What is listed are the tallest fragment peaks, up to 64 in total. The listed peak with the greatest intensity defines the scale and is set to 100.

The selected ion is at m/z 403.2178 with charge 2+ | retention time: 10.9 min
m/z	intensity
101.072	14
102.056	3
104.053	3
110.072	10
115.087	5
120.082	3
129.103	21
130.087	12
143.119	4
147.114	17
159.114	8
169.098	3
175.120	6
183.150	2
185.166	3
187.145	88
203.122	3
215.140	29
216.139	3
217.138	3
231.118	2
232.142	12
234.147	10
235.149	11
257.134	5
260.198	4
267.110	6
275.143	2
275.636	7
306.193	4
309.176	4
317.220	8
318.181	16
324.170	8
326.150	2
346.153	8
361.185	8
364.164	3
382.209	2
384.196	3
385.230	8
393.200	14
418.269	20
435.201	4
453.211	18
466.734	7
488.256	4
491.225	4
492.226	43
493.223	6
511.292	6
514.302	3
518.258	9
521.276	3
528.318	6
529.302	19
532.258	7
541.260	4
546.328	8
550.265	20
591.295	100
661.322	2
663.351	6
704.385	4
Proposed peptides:
1. TLVMEGR [99%]
Mods: none; Mass error: +5.8 ppm; Cleavages seen: 6 of 6; From protein: 4-hydroxybenzoyl-CoA reductase subunit alpha (DEACI_1597, A0A8S0WN18); Protein positions: 2-8; Organism: Acididesulfobacillus acetoxydans; Observed mass: 804.421 Da
Identified fragments:
- imm. E, 102.06
- imm. M, 104.05
- y1, 175.12
- a2, 187.15
- internal VM-CO, 203.12
- b2, 215.14
- internal VM, 231.12
- y2, 232.14
- y3, 361.19
- y4, 492.23
- y5, 591.30
- y6, 704.39
Probably co-isolated: SVHEPLQTGLK (3+, m/z 403.56): y1 147.11, y2 260.20, y3 317.22, b3 324.17, y4 418.27, b4 453.21, y5 546.33, b5 550.27, b6 663.35

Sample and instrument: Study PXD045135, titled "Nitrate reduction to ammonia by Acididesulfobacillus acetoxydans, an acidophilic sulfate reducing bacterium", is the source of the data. This sample is of Acididesulfobacillus acetoxydans origin. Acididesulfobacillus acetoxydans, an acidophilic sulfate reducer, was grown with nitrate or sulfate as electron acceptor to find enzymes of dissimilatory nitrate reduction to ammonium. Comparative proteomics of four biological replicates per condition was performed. The protein sample was treated with trypsin for digestion. Spectra were acquired by HCD fragmentation; the instrument was Orbitrap Exploris 480.